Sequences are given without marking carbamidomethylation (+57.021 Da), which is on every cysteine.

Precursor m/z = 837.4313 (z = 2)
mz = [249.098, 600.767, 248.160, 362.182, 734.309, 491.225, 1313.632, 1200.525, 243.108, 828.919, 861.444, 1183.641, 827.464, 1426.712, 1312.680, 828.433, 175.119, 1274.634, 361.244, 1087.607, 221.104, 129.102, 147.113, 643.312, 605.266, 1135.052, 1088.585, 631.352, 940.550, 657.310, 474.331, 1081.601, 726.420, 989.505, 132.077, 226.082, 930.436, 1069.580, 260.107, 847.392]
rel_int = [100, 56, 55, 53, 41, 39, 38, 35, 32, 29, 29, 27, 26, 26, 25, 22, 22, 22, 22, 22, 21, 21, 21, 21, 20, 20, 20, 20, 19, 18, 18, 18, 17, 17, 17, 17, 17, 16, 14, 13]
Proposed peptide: [-17.0265]-QHLENELTHDIITK
Probability correct: 99%
Modifications: cyclisation to pyroglutamate on the N-terminus | Chemical formula: C73H116N20O25 | Bonds covered: 11 of 13 | Protein match: Alpha-1-antitrypsin (SERPINA1, P01009) | Species: Homo sapiens | Observed mass: 1672.848 Da | Order taken from the database: Q1-H2, H9-D10
Peak labels:
129.102  y1-H2O
147.113  y1
221.104  a2
248.160  y2
249.098  b2
361.244  y3
362.182  b3
474.331  y4
491.225  b4
600.767  b10 2+
605.266  b5
657.310  b11 2+
726.420  y6
734.309  b6
827.464  y7
828.433  precursor-H2O 2+
828.919  precursor-NH3 2+
847.392  b7
930.436  b8-H2O
940.550  y8
1069.580  y9
1183.641  y10
1200.525  b10
1312.680  y11
1426.712  b12

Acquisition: The sample was sourced from Homo sapiens. Recorded for this sample: run type: fraction series; strain: Hep3B; material: cells; health: hepatocellular carcinoma; method: Q Exactive, data-dependent LC-MS/MS; fraction: fraction 24. Fragmented by HCD.